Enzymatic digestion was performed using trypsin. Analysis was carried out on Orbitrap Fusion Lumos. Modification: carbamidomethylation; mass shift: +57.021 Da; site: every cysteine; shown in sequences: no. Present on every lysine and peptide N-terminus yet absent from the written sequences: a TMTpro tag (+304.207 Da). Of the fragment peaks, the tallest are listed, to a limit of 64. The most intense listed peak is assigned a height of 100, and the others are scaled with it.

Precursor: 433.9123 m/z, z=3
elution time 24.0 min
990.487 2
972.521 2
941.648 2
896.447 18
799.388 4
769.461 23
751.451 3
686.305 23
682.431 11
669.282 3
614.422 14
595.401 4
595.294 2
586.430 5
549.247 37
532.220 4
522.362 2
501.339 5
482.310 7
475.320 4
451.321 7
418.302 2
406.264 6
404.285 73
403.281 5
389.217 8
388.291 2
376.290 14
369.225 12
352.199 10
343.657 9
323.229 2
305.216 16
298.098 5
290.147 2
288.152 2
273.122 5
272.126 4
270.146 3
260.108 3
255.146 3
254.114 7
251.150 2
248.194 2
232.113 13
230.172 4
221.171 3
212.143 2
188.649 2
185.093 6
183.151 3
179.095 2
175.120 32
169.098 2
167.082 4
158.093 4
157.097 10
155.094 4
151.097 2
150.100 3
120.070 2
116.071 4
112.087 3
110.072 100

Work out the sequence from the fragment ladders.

The 3+ precursor at m/z 433.9123 corresponds to a neutral mass of 1298.715 Da.

For the y series, read from the C-terminus and start from water plus a proton (19.018):
y1 175.120: +156.102 = R
y2 290.147: +115.027 = D
y3 389.217: +99.070 = V
y4 549.247: +160.030 = C(+57.02)
y5 686.305: +137.058 = H
y6 799.388: +113.083 = L/I
y7 896.447: +97.059 = P
From: last y ion; to: whole peptide (MH+); difference: 403.28 = V with the terminal +304.21

b ladder as read from the N-terminus, with a proton (1.007) as the base:
b1 404.285: +403.278 = V with the terminal +304.21
b2 501.339: +97.054 = P
b3 614.422: +113.083 = L/I

Match: VPLHCVDR, calculated mass 1298.709 Da. Note that the steps do not separate L from I.

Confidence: 0.99
Labelled peaks: 175.120 [y1], 290.147 [y2], 389.217 [y3], 549.247 [y4], 686.305 [y5], 343.657 [y5++], 799.388 [y6], 896.447 [y7], 404.285 [b1], 501.339 [b2], 614.422 [b3], 158.093 [y1-NH3], 273.122 [y2-NH3], 532.220 [y4-NH3], 669.282 [y5-NH3], 376.290 [a1], 586.430 [a3], 232.113 [int. CV-CO], 251.150 [int. LH], 260.108 [int. CV], 298.098 [int. HC], 110.072 [H immonium], 112.087 [R-NH3 immonium], 305.216 [whole tag]